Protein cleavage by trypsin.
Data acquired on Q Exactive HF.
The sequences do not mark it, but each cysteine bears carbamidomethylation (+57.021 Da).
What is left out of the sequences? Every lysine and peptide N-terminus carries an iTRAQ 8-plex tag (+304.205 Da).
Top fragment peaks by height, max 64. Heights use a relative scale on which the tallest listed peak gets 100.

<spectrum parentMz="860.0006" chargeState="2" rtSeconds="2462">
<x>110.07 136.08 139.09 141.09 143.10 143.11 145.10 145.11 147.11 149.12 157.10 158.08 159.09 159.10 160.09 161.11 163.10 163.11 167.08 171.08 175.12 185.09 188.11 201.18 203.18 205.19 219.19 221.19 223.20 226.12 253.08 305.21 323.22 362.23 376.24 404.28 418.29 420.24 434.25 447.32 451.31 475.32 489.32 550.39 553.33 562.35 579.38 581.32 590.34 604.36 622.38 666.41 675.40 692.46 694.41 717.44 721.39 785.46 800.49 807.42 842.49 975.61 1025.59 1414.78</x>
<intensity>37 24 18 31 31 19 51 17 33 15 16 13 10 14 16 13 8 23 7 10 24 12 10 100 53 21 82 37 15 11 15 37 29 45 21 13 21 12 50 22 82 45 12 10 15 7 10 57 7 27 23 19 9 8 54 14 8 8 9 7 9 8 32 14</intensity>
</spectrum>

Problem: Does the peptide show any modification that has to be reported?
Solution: No, there is none to report.

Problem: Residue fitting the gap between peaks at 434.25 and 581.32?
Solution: Measured gap 147.07 versus residue mass 147.07: a match to phenylalanine (F).

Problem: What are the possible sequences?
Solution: EFLPQSYVK, high, 99%

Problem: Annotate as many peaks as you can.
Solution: 451.31 -> y1 | 550.39 -> y2 | 800.49 -> y4 | 1025.59 -> y6 | 434.25 -> b1 | 581.32 -> b2 | 694.41 -> b3 | 553.33 -> a2 | 666.41 -> a3 | 136.08 -> Imm-Y